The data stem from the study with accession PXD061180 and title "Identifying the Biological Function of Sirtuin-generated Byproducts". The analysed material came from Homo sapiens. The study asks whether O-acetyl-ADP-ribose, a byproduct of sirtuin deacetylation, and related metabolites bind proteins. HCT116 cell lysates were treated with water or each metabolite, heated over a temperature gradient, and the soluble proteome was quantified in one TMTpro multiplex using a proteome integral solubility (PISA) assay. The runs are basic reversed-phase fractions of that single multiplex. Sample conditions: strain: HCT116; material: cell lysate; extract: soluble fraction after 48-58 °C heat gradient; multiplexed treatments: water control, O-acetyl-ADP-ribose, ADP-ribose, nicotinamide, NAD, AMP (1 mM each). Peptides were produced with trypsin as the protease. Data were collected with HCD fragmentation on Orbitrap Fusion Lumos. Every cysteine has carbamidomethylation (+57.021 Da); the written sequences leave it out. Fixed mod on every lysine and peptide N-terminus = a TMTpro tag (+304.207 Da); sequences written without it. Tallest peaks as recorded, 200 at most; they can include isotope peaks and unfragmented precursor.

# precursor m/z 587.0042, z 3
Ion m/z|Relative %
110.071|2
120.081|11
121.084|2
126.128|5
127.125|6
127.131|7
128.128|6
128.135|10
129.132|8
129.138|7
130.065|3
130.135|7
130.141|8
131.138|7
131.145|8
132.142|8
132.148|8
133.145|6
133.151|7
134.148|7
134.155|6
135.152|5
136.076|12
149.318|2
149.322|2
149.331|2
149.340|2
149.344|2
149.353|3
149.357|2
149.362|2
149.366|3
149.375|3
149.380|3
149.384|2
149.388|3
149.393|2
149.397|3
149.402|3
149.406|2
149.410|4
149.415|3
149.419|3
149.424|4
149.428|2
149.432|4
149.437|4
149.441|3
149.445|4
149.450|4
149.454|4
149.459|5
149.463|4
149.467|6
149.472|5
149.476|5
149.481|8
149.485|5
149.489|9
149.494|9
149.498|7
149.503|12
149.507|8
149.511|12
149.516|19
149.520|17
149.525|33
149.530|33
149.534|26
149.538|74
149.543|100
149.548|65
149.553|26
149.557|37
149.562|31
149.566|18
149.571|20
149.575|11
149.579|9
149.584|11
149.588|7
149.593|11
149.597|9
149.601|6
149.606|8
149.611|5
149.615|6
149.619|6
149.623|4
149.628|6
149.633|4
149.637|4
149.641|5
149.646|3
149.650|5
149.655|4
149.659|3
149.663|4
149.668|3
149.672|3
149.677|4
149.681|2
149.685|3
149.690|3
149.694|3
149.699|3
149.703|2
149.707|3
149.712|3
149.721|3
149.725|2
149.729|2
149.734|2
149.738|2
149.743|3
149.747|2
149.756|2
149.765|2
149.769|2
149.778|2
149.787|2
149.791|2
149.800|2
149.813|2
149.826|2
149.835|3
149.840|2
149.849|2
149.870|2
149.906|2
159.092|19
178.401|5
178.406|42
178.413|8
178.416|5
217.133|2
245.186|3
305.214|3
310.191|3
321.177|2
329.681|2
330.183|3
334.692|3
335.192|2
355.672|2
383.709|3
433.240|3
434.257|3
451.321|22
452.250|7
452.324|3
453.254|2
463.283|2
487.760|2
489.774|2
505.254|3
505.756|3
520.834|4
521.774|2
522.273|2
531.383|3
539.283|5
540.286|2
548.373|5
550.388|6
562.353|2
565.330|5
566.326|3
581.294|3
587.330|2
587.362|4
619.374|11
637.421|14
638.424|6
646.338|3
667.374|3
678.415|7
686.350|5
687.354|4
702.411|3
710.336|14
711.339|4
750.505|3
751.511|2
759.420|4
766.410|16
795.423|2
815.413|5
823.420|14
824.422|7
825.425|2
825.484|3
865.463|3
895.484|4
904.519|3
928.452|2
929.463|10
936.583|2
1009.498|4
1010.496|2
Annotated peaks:
- 451.321: y1 +K
- 550.388: y2 +V
- 637.421: y3 +S
- 750.505: y4 +L
- 936.583: y5 +W
- 434.257: b1 +E
- 581.294: b2 +M(+15.99)
- 710.336: b3 +E
- 823.420: b4 +I
- 1009.498: b5 +W
- 646.338: b3-CH4SO
- 759.420: b4-CH4SO
- 795.423: a4
- 159.092: imm W
- 305.214: tag ion
- 126.128: tag reporter
- 127.125: tag reporter
- 127.131: tag reporter
- 128.128: tag reporter
- 128.135: tag reporter
- 129.132: tag reporter
- 129.138: tag reporter
- 130.135: tag reporter
- 130.141: tag reporter
- 131.138: tag reporter
- 131.145: tag reporter
- 132.142: tag reporter
- 132.148: tag reporter
- 133.145: tag reporter
- 133.151: tag reporter
- 134.148: tag reporter
- 134.155: tag reporter
- 135.152: tag reporter
- 452.324: y1 iso1
- 638.424: y3 iso1
- 711.339: b3 iso1
- 751.511: y4 iso1
- 824.422: b4 iso1
- 825.425: b4 iso2
- 1010.496: b5 iso1
Ranking:
1. EM(+15.99)EIWLSVK [0.90]
PTMs: oxidation on M2
Chemical formula: C68[13C]14H133N13[15N]4O22S
Calculated monoisotopic mass: 1757.9883 Da
Precursor error: +1.4 ppm
Intensity explained: 19%
Bond coverage: 8 of 8
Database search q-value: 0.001
Protein's organism: Homo sapiens
Measured neutral mass: 1757.991 Da
Residues the ladder does not order: none